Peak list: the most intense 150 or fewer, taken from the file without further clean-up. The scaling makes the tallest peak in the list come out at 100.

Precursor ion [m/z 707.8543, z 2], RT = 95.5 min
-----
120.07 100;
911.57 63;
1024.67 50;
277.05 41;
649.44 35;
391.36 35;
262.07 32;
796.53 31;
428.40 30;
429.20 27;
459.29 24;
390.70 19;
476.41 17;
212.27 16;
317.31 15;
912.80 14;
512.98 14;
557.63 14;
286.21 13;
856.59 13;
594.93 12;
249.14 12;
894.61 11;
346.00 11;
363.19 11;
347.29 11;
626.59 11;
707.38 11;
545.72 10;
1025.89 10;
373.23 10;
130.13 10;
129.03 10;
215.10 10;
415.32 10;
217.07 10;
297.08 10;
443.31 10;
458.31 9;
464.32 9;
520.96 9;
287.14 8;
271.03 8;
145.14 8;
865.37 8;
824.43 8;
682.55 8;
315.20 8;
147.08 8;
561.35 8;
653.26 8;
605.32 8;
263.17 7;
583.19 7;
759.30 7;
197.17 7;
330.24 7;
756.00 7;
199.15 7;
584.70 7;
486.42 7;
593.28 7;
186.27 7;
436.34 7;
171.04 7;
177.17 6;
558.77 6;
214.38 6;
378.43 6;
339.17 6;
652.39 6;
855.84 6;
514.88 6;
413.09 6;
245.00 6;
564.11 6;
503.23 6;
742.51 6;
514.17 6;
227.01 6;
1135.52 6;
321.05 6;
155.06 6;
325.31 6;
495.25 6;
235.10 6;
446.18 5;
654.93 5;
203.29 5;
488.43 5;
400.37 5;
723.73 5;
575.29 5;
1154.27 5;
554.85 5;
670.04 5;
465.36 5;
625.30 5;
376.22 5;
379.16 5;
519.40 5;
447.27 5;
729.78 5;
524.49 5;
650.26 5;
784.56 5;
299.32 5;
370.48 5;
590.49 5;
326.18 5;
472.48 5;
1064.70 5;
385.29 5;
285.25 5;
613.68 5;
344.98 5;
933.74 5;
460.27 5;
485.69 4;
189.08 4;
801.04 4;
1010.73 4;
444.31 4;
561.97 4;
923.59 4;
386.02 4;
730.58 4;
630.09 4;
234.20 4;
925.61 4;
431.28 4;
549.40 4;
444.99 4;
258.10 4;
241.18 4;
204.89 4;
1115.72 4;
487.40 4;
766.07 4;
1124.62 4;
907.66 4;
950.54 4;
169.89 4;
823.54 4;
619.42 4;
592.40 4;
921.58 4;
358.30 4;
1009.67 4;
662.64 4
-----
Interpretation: GGFELN(deam)FGQFGLK
ID confidence: secure
Modifications: deamidation on N6 | Chemical formula: C67H95N15O19 | Backbone bonds with an ion: 8 of 12 | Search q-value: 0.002 | Protein's organism: Methylorubrum extorquens | Precursor neutral mass: 1413.694 Da | Order not fixed by the main ion series: G1-F3, G11-K13
Fragment ions: 317.31 is y3; 464.32 is y4; 592.40 is y5; 649.44 is y6; 796.53 is y7; 911.57 is y8; 1024.67 is y9; 512.98 is y9^2; 262.07 is b3; 391.36 is b4; 619.42 is b6; 823.54 is b8; 130.13 is y1-NH3; 299.32 is y3-H2O; 894.61 is y8-NH3; 373.23 is b4-H2O; 234.20 is a3; 363.19 is a4; 476.41 is a5; 120.07 is immonium F; 650.26 is y6 M+1

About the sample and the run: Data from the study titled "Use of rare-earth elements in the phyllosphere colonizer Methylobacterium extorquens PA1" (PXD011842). The sample material stems from Methylorubrum extorquens PA1. Sample conditions: strain: PA1; material: bacterial cells. The proteins had been digested by trypsin. These are HCD spectra acquired on Orbitrap Fusion. The fragment scans are low resolution (about ±0.5 m/z).